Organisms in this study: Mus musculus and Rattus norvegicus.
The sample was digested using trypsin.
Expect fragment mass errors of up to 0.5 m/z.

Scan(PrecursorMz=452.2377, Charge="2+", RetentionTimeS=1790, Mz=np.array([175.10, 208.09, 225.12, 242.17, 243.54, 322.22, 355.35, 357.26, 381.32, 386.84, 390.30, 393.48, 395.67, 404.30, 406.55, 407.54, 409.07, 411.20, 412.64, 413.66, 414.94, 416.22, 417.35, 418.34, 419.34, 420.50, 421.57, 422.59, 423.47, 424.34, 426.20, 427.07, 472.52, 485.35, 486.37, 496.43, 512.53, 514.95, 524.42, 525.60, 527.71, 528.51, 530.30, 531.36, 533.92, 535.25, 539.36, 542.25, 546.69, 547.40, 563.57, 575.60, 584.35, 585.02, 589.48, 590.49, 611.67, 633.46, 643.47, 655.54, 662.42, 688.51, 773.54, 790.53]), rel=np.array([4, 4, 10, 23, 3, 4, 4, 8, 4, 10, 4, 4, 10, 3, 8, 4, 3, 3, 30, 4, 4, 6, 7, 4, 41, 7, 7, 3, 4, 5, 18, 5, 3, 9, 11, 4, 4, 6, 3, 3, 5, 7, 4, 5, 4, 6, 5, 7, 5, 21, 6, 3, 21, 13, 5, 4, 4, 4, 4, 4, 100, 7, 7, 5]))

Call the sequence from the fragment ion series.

Precursor (2+) at m/z 452.2377: neutral mass 902.461 Da.

Stepping through the y ions from the C-terminus, beginning from water plus a proton (19.018):
y2 322.22: +303.20 = possibly F + R, or M(+15.99) + R (order not shown)
y3 419.34: +97.12 = P
y4 547.40: +128.06 = K/Q
y5 662.42: +115.02 = D
y6 790.53: +128.11 = K/Q
Spacing between the final y ion and MH+: 112.94 = L/I

For the b series, read from the N-terminus and start from a proton (1.007):
b2 242.17: +241.16 = possibly K/Q + L/I (order not shown)
b3 357.26: +115.09 = D
b4 485.35: +128.09 = K/Q
What is left from the last b ion to MH+ less water: 400.11 = a gap, left open

So far the sequence reads L(K/Q)D(K/Q)P<gap 303.20>, with masses in place of the unread parts. Leu and Ile weigh the same, so both are written L.

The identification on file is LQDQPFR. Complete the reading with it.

The gap of 303.20 is FR, calculated 303.170.
Peptide mass: 902.461 Da (calculated).

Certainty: 99%
Labelled peaks:
- b2-17, 225.12
- b2, 242.17
- y2, 322.22
- b3, 357.26
- y6-18^2, 386.84
- y6^2, 395.67
- y3, 419.34
- y3 13C, 420.50
- b4, 485.35
- y4, 547.40
- y5, 662.42
- y6, 790.53